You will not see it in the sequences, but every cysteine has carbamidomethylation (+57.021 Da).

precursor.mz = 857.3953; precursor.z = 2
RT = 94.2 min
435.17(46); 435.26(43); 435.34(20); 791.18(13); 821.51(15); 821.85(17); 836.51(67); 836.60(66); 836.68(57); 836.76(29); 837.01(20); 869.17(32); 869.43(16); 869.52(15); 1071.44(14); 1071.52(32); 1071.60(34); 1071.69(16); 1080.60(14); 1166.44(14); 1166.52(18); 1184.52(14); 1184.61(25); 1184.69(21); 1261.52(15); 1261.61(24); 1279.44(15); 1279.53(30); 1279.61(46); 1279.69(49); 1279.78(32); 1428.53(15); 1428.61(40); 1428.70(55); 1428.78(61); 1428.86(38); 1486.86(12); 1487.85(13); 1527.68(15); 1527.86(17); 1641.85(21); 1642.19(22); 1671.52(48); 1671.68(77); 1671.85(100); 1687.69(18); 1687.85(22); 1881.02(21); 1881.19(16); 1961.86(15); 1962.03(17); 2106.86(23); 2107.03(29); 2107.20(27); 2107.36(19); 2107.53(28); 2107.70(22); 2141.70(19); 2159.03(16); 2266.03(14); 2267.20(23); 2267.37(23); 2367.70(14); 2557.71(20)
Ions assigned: {"y3": 435.17, "y13-H2O++": 791.18, "y8": 1071.60, "b10": 1166.52, "y9": 1184.61, "b11-H2O": 1261.61, "b11": 1279.69, "y12": 1527.86}
First choice: DAEDVLNM(ox)FDLPYR
ID confidence: fairly confident, 90%
Lower-ranked matches: -
PTMs: oxidation on M8
Formula: C75H112N18O26S
Mass error: +2.6 ppm
Bond coverage: 5 of 13
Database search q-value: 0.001
Protein match: Serine--tRNA ligase (serS, Q6MUG5)
Protein positions: 305-318
Precursor neutral mass: 1712.776 Da

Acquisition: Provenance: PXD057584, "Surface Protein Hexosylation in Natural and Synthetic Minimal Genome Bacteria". The study's record names Mycoplasmoides genitalium G37 and Mycoplasma mycoides subsp. capri str. GM12. Experimental condition: strain: JCVI-Syn3A; material: membrane-enriched cell fraction; genotype: synthetic minimal genome; medium: SP4 medium with 3 mg/mL maltose; time: stationary phase; extract: trypsin/Lys-C digest, C18 cleanup. Cleaved with trypsin. For these measurements the instrument was LTQ Orbitrap Velos Pro. Expect fragment mass errors of up to 0.5 m/z.